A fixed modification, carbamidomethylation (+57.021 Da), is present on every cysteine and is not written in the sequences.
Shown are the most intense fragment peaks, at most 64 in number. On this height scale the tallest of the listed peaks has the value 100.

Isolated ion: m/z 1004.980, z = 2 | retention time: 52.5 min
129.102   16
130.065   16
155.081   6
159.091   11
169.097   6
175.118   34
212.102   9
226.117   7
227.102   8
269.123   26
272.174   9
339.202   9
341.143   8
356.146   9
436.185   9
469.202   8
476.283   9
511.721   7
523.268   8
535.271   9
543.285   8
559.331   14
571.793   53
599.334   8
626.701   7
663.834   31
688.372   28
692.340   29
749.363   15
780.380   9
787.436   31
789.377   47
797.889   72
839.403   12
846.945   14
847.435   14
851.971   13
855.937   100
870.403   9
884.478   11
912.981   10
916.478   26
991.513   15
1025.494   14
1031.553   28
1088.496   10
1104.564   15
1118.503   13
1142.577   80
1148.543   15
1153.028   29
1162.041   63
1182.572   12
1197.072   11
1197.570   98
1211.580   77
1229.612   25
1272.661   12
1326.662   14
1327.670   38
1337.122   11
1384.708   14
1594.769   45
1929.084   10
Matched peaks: 175.118 y1 +R; 559.331 y4 +QQK; 688.372 y5 +E; 787.436 y6 +V; 916.478 y7 +E; 523.268 y8++ +E; 1142.577 y9 +P; 571.793 y9++; 1229.612 y10 +S; 1326.662 y11 +P; 663.834 y11++; 692.340 y12++ +G; 749.363 y13++ +N; 1594.769 y14 +P; 797.889 y14++; 847.435 y15++ +V; 780.380 b7; 1211.580 y10-H2O; 789.377 y14-NH3++; 155.081 internal GP; 212.102 internal PN; 227.102 internal PE; 269.123 internal PNG; 356.146 internal PEE; 159.091 imm. W
Likeliest peptide: (ac)-WSVPNGPSPEEVEQQKR, 0.90
Molecular formula: C87H133N25O30
Protein's organism: Homo sapiens

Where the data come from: Biological source: Homo sapiens. Frag. method: HCD.